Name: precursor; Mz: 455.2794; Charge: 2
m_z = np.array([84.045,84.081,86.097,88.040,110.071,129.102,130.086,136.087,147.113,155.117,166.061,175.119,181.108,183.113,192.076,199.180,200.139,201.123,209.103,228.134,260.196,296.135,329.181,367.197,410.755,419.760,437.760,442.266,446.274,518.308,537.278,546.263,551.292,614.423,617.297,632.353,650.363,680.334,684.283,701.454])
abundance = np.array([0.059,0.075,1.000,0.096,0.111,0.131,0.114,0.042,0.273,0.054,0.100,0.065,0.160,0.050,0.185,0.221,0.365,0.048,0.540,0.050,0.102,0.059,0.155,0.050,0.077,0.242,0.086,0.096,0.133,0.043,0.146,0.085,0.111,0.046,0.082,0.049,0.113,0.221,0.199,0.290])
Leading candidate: AHSIQIIK
Confidence: 99%
Alternative assignments: none
Modifications: none
Chemical formula: C41H72N12O11
Calculated mass: 908.5444 Da
Share of listed intensity explained: 66%
Cleavages seen: 6 of 7
Neutral mass: 908.544 Da
Stretches of unproven order: I4-Q5
Assigned peaks: 84.045 is imm. Q-NH3, 84.081 is imm. K-NH3, 86.097 is imm. L/I, 110.071 is imm. H, 129.102 is y1-H2O, 130.086 is y1-NH3, 147.113 is y1, 181.108 is a2, 183.113 is internal SI-H2O, 201.123 is internal SI, 209.103 is b2, 260.196 is y2, 296.135 is b3, 329.181 is internal SIQ, 410.755 is y7-H2O++, 419.760 is y7++, 442.266 is internal SIQI, 446.274 is precursor-H2O++, 537.278 is b5, 614.423 is y5, 632.353 is b6-H2O, 650.363 is b6, 701.454 is y6

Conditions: Material from Nezara viridula was analysed. Salivary gland proteomes of two phytophagous stink bugs, the invasive brown marmorated stink bug and the native southern green stink bug, were characterised by LC-MS/MS to compare salivary protein functions relevant to plant-insect interactions. This part of the dataset holds the southern green stink bug sample. Conditions of this sample: material: salivary glands; sex and stage: mature female; extract: soluble protein extract, trypsin digest. The protease here was trypsin. The mass spectrometer used for acquisition was Q Exactive Plus.